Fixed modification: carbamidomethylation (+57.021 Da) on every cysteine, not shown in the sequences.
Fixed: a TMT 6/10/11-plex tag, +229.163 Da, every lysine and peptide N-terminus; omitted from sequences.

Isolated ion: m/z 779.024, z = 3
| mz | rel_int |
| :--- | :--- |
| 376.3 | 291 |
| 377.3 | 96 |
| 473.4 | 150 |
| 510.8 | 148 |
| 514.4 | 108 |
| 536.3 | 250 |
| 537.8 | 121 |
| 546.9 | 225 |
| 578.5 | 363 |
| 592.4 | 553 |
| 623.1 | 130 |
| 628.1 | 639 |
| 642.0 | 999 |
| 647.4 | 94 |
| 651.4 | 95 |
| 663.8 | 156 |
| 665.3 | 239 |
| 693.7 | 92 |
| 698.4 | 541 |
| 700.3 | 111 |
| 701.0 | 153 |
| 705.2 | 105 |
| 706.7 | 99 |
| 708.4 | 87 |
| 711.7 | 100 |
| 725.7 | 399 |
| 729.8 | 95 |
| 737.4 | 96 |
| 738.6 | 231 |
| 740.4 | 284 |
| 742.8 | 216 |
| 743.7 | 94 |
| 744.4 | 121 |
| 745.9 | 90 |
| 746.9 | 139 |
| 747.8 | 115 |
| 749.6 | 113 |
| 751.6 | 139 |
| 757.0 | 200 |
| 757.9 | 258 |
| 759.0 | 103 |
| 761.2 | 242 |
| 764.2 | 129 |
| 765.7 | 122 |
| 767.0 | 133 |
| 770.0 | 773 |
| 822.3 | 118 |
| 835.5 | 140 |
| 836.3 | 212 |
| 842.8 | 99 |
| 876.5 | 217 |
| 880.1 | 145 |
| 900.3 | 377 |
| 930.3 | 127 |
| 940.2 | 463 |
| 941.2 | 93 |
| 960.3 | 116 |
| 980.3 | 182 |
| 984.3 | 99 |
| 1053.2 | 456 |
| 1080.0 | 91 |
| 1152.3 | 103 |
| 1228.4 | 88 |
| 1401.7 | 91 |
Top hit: FHWCCYVLCDECK, 99%
PTMs: only the fixed ones
Formula: C97[13C]8H153N23[15N]2O27S4
Monoisotopic mass: 2334.0460 Da
Cleavages seen: 10 of 12
Fragment annotation: 376.3 -> y1, 536.3 -> y2, 665.3 -> y3, 940.2 -> y5, 1053.2 -> y6, 1152.3 -> y7, 738.6 -> y9^2, 514.4 -> b2, 700.3 -> b3, 510.8 -> b5^2, 592.4 -> b6^2, 642.0 -> b7^2, 698.4 -> b8^2, 836.3 -> b10^2, 900.3 -> b11^2, 647.4 -> y3-H2O, 980.3 -> b12^2 or y12^2, 941.2 -> y5 13C

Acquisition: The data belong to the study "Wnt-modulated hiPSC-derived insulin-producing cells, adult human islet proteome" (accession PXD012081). Species sampled: Homo sapiens. enzyme=trypsin. Tandem mass spectra were obtained on Orbitrap Fusion by means of CID fragmentation. MS2 resolution: low (0.5 m/z tolerance).